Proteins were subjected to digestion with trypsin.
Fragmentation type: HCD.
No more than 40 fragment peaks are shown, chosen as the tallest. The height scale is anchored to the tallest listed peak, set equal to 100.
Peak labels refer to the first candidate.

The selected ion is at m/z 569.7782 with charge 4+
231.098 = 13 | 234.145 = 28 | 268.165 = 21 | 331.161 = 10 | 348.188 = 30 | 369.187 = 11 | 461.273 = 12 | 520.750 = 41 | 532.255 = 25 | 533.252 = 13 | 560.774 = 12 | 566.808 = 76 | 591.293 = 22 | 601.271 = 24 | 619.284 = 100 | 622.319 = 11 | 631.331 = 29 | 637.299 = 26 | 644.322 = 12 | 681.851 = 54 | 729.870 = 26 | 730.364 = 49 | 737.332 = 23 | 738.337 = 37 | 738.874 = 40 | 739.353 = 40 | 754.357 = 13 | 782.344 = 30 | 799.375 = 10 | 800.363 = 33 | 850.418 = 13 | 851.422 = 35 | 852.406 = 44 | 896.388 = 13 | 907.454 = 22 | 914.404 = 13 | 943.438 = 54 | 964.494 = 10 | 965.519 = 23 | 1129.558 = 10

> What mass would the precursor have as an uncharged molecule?
M = (m/z − 1.00728) × 4 = 2275.084 Da.

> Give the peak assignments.
231.098  b(2)
234.145  y(2)
331.161  y(3)-17
348.188  y(3)
369.187  b(3)-18
461.273  y(4)
532.255  b(4)-18
566.808  y(9)^2
619.284  b(5)-18
622.319  y(10)-18^2
631.331  y(10)^2
637.299  b(5)
681.851  y(11)^2
729.870  y(12)-18^2
730.364  y(12)-17^2
738.874  y(12)^2
782.344  b(6)-18
800.363  b(6)
896.388  b(7)-18
914.404  b(7)

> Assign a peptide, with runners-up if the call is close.
ETRYSYNTEWRSEIINSK
Reliability: very high
Other possibilities: none

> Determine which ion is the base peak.
The signal at m/z 619.284 corresponds to b(5)-18, namely the first 5 residues (ETRYS), charge 1+ after loss of water.